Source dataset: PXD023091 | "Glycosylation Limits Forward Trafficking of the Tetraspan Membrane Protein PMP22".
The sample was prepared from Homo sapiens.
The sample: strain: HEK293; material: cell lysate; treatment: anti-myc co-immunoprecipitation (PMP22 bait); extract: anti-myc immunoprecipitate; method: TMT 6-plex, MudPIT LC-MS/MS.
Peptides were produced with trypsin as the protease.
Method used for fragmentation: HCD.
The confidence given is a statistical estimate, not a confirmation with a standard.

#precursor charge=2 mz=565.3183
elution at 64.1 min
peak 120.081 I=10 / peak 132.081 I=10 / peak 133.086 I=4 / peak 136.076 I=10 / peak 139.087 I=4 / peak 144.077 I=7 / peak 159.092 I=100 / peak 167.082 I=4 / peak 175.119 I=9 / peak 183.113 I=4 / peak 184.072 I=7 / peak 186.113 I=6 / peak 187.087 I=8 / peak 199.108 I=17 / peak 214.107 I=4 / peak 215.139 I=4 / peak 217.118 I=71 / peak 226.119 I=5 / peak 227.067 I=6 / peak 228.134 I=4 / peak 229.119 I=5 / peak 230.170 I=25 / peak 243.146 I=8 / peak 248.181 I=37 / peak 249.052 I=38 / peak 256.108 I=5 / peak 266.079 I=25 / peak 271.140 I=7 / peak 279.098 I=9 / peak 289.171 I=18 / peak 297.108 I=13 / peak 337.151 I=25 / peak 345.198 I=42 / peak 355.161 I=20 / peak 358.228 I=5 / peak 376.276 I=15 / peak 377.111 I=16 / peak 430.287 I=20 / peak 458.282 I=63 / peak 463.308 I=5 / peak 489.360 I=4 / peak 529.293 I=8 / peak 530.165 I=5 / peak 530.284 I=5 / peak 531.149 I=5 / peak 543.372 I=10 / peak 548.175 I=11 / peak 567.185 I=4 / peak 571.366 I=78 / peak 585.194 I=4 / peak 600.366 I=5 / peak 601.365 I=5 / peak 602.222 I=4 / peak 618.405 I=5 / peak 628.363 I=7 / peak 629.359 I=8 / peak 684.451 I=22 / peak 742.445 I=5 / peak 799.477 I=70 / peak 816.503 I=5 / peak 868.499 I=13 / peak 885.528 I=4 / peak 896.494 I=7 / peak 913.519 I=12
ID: (tmt)-DIILDNPT, probability 0.98
Monoisotopic mass: 1128.6229 Da | Intensity explained: 44% | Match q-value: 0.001 | Observed mass: 1128.622 Da
Fragment annotation: 217.118 is y2; 345.198 is b1; 458.282 is b2; 571.366 is b3; 684.451 is b4; 799.477 is b5; 913.519 is b6; 199.108 is y2-H2O; 896.494 is b6-NH3; 430.287 is a2; 543.372 is a3; 885.528 is a6; 229.119 is int. LD; 230.170 is whole tag